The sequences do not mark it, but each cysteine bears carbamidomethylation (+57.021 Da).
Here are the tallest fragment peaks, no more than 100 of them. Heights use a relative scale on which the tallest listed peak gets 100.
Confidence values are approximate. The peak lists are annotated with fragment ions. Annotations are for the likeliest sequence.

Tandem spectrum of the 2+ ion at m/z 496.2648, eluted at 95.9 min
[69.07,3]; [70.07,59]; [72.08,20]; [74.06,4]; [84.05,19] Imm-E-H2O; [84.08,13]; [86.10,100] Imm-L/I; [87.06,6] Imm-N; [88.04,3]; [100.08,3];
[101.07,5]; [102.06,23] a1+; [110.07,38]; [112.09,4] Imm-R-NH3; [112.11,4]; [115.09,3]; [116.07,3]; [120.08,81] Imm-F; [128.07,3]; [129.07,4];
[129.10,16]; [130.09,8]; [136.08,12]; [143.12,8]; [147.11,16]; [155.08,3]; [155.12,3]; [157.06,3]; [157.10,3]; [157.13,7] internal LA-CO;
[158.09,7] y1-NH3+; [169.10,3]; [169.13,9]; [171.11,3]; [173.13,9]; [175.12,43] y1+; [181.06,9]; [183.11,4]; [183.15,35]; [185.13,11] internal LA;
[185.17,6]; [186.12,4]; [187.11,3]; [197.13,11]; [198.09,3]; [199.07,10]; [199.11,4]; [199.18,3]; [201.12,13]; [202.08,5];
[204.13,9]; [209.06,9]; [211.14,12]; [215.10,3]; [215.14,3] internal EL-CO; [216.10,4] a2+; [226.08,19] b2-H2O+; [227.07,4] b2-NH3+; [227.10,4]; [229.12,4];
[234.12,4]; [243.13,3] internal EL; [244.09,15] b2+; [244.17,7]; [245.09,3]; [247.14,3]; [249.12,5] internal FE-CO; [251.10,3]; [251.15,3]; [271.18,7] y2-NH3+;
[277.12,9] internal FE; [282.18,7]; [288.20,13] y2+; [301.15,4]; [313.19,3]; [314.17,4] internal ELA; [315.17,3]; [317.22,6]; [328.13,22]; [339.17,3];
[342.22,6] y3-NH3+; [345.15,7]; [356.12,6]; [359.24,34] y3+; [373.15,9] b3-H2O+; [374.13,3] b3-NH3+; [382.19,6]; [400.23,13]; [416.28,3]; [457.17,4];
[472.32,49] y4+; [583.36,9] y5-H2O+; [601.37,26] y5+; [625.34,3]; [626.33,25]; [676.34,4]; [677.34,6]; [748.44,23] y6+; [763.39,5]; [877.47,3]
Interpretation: ENFELALR - 99%
Modified residues: none
Chemical formula: C44H70N12O14
Calculated monoisotopic mass: 990.5134 Da
Mass error: +1.6 ppm
Source protein: Alpha-mannosidase (aman-2, Q2PJ74)
Species: Caenorhabditis elegans
Residues the ladder does not order: E1-N2
Further peaks fit a co-eluting peptide: PLAVDLLHPEPQR/3 at m/z 495.61, with 211.14 b2+, 282.18 b3+, 400.23 y3+, 626.33 y5+, 763.39 y6+

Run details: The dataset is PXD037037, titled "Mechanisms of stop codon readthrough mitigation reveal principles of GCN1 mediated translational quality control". The study covers Caenorhabditis elegans and Homo sapiens. Cleavage enzyme: trypsin. The mass spectrometer used was Q Exactive HF, with HCD as the fragmentation method.